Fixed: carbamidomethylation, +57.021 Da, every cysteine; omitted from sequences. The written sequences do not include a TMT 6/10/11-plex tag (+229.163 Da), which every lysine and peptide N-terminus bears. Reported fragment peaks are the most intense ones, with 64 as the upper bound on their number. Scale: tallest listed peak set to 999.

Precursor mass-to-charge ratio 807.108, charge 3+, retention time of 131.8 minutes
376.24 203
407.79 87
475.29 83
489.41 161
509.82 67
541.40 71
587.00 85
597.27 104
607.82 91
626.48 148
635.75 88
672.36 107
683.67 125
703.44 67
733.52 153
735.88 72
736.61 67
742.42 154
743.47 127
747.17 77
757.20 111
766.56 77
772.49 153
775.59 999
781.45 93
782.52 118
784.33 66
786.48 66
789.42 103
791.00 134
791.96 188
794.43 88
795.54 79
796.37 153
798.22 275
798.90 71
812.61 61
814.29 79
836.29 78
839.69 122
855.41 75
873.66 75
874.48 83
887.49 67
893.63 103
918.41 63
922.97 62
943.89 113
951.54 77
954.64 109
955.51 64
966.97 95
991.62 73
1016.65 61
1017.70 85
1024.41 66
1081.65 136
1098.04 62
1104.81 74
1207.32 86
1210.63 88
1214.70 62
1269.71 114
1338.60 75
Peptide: VDIN(+0.98)APDVGVQGPDWHLK (confidence 0.60) / VDINAPDVGVQ(+0.98)GPDWHLK (confidence 0.35)
These differ only in where the modification sits.
Source protein: Neuroblast differentiation-associated protein AHNAK (AHNAK, Q09666); Location: 2620-2637; Species: Homo sapiens
Identified fragments for the leading candidate:
376.24 → y(1)
489.41 → y(2)
541.40 → y(7)²⁺
626.48 → y(3)
672.36 → b(4)
683.67 → y(10)²⁺
747.17 → b(13)²⁺
781.45 → y(12)-H2O²⁺
812.61 → y(4)
874.48 → y(14)²⁺
1081.65 → y(7)
1210.63 → b(10)

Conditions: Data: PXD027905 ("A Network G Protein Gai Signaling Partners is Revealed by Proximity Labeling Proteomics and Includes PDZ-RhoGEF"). Species of origin: Homo sapiens. Digestion was done with trypsin. How were the spectra acquired? On Orbitrap Fusion, using CID. Fragments were measured at unit resolution, so match them within 0.5 m/z.